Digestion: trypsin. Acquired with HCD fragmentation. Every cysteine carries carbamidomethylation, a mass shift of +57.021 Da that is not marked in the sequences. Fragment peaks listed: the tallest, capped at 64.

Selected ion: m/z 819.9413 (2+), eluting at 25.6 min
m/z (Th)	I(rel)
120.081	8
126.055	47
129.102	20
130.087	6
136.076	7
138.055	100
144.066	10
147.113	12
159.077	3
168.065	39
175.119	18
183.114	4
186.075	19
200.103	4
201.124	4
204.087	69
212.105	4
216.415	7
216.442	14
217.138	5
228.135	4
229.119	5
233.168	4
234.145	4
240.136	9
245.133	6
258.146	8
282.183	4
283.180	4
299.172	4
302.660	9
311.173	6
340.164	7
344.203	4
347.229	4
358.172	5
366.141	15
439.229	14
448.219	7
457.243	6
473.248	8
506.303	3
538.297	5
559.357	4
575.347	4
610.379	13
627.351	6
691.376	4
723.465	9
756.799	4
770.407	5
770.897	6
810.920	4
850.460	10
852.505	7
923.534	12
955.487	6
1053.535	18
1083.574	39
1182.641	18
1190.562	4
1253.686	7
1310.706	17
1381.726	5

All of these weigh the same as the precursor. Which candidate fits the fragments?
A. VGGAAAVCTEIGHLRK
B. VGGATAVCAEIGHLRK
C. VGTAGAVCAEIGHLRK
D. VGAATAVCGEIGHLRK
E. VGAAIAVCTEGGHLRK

Candidate C: VGTAGAVCAEIGHLRK. Series b and y, matched ions: 5 for A, 11 for B, 15 for C, 7 for D and 5 for E.

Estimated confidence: 0.99
Peaks accounted for:
| m/z | ion |
|---|---|
| 147.113 | y1 |
| 610.379 | y5 |
| 723.465 | y6 |
| 852.505 | y7 |
| 923.534 | y8 |
| 1083.574 | y9 |
| 1182.641 | y10 |
| 1253.686 | y11 |
| 627.351 | y11++ |
| 1310.706 | y12 |
| 1381.726 | y13 |
| 691.376 | y13++ |
| 770.407 | y15++ |
| 258.146 | b3 |
| 457.243 | b6 |
| 130.087 | y1-NH3 |
| 240.136 | b3-H2O |
| 311.173 | b4-H2O |
| 439.229 | b6-H2O |
| 538.297 | b7-H2O |
| 129.102 | a2 |
| 810.920 | precursor-H2O++ |
| 200.103 | int AGA |
| 228.135 | int GAV |
| 299.172 | int AGAV |